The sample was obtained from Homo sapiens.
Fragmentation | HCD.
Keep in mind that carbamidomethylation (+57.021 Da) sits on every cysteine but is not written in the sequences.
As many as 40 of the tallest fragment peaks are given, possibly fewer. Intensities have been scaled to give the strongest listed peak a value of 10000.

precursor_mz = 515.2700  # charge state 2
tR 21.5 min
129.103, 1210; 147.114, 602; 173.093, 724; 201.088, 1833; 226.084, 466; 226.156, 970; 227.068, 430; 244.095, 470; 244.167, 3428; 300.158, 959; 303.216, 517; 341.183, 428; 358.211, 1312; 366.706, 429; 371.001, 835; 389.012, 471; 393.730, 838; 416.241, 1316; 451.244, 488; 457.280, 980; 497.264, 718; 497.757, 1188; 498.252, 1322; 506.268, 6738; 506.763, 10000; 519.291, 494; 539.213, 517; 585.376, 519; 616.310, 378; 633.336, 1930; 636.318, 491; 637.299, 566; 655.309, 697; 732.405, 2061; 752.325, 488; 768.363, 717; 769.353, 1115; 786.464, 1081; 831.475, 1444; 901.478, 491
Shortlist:
1. QDSNKVNPK 90%
Modified residues: none | Theoretical neutral mass: 1028.5251 Da | Mass error: +0.4 ppm | Bonds covered: 7 of 8 | From protein: Dedicator of cytokinesis protein 10 (DOCK10, Q96BY6) | Taxon: Homo sapiens
Peak identities:
mz,ion
506.76,prec-NH3++
506.27,prec-H2O++
244.17,y2+
358.21,y3+
129.10,y1-H2O+
769.35,b7-NH3+
457.28,y4+
226.16,y2-H2O+
393.73,y7++
768.36,b7-H2O+
655.31,b6-NH3+
147.11,y1+
585.38,y5+
901.48,y8+
451.24,y8++
244.10,b2+
226.08,b2-H2O+
227.07,b2-NH3+
341.18,y3-NH3+